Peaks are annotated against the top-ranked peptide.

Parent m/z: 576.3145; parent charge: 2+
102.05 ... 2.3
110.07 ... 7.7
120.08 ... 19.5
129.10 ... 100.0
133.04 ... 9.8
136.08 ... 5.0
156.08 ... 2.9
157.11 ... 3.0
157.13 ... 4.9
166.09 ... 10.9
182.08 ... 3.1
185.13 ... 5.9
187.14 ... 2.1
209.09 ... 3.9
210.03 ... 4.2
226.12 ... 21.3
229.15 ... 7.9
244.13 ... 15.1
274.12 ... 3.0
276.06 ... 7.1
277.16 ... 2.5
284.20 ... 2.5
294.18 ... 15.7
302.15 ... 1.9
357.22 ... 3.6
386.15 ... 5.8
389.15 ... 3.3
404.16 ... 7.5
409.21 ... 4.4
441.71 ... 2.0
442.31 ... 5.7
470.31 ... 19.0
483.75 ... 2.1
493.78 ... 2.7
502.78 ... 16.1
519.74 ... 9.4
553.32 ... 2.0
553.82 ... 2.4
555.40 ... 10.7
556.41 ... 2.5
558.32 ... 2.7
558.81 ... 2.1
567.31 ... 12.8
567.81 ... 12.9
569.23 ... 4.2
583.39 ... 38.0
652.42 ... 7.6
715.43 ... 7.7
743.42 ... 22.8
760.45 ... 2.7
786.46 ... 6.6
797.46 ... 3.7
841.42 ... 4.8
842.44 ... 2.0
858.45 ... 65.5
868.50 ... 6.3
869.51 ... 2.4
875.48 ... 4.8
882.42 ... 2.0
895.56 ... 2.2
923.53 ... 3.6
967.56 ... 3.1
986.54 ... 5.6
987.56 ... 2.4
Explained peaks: y1 (166.09), y2 (294.18), y3 (409.21), y4 (569.23), b3 (357.22), b4 (470.31), b5 (583.39), b6 (743.42), b7 (858.45), b8 (986.54), b8(2+) (493.78), y2-NH3 (277.16), b7-NH3 (841.42), a4 (442.31), a5 (555.40), a6 (715.43), precursor-H2O(2+) (567.31), precursor-NH3(2+) (567.81), DK internal (244.13), LC(cam) internal (274.12), C(cam)D internal (276.06), C(cam)DK internal (404.16), F immonium (120.08), C(cam) immonium (133.04)
Proposed peptides: {"RVTILC(cam)DKF": 0.99}
Error: -2.1 ppm
Matched intensity: 53%
Backbone bonds with an ion: 6 of 8
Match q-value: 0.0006
Residues the ladder does not order: R1-T3

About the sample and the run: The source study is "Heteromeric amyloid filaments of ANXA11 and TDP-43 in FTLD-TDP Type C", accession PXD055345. Material from Homo sapiens was analysed. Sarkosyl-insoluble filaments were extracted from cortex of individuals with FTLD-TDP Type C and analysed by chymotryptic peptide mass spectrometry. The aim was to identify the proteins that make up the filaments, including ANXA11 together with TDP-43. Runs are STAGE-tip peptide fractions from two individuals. Sample details: material: prefrontal cortex, sarkosyl-insoluble filament extract; clinical group: FTLD-TDP type C; extract: sarkosyl-insoluble, chymotrypsin digest; fraction: 4. Peptides were produced with chymotrypsin as the protease. Mass spectrometer Q Exactive Plus, fragmentation HCD.